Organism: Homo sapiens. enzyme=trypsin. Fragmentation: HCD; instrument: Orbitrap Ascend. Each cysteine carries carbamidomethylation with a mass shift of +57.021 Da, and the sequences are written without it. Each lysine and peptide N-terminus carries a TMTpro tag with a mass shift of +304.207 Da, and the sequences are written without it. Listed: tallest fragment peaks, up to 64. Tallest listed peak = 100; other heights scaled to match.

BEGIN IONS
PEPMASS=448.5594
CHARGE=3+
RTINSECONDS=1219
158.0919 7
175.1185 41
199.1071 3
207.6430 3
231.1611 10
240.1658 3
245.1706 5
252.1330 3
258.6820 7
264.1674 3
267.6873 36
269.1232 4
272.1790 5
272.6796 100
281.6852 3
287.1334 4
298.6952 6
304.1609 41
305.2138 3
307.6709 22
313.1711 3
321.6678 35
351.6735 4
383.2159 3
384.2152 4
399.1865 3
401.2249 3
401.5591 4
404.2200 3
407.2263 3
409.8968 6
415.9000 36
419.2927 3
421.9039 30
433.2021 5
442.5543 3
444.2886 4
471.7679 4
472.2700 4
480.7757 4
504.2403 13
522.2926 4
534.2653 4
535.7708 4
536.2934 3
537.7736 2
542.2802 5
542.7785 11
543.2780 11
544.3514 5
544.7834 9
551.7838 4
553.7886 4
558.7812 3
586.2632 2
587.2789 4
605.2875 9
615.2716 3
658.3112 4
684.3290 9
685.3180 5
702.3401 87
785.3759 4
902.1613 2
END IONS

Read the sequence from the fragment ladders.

The precursor appears at m/z 448.5594 with charge 3+; its neutral mass is 1342.656 Da.

Reading the y ions from the C-terminus, with water plus a proton (19.018) as the start:
y1 175.1185: +156.1007 = R
y2 304.1609: +129.0424 = E
y3 433.2021: +129.0412 = E
y4 504.2403: +71.0382 = A
y5 605.2875: +101.0472 = T
y6 702.3401: +97.0526 = P
Remainder from the last y ion to MH+: 641.32 = a gap that this step does not resolve

Putting the steps together: <gap 641.32>PTAEER. This is not a full sequence.

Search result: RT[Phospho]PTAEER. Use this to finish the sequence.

- [TMTpro]-RT[Phospho]: calculated 641.322, observed 641.32
Calculated mass 1342.657 Da; observed 1342.656 Da.

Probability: 0.99
Fragment matches: 158.0919 = y1-NH3 | 175.1185 = y1 | 199.1071 = int PT | 231.1611 = b1²⁺ | 272.6796 = b2-H3PO4²⁺ | 287.1334 = y2-NH3 | 304.1609 = y2 | 305.2138 = tag ion | 321.6678 = b2²⁺ | 351.6735 = y6²⁺ | 399.1865 = int PTAE | 415.9000 = p-H3PO4³⁺ | 433.2021 = y3 | 442.5543 = p-H2O³⁺ | 471.7679 = b6-H3PO4²⁺ | 472.2700 = b6-H3PO4²⁺ isotope | 504.2403 = y4 | 536.2934 = b7-H3PO4²⁺ | 544.3514 = b2-H3PO4 | 587.2789 = y5-H2O | 605.2875 = y5 | 684.3290 = y6-H2O | 685.3180 = y6-NH3 | 702.3401 = y6 | 785.3759 = y7-H3PO4